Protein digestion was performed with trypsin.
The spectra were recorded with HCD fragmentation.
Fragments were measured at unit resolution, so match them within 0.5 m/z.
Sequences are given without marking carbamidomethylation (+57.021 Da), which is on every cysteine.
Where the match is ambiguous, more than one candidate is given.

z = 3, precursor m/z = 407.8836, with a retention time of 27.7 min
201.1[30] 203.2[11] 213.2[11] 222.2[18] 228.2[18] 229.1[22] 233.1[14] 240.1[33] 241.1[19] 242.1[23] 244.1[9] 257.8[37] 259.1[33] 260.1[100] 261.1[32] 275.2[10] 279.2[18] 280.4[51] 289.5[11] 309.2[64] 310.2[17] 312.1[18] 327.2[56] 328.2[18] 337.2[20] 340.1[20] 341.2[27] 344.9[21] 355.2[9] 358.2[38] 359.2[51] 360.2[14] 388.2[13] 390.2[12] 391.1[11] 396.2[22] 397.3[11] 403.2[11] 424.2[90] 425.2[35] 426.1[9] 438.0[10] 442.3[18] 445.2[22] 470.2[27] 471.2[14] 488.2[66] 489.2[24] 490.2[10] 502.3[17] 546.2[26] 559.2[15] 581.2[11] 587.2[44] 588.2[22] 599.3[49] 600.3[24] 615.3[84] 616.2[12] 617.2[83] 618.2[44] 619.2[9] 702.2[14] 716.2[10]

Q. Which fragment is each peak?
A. 260.1 is y2, 359.2 is y3, 488.2 is y4, 617.2 is y5, 309.2 is y5++, 242.1 is y2-H2O, 341.2 is y3-H2O, 470.2 is y4-H2O, 360.2 is y3 isotope, 489.2 is y4 isotope, 618.2 is y5 isotope

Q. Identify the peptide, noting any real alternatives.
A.
  EKSPYEEVLK, confident, 99%

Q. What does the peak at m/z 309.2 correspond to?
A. Peak m/z 309.2 -> y5++: the last 5 residues (EEVLK), charge 2+.

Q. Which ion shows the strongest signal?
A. The peak at m/z 260.1 is assigned to y2, which represents the last 2 residues (LK), charge 1+.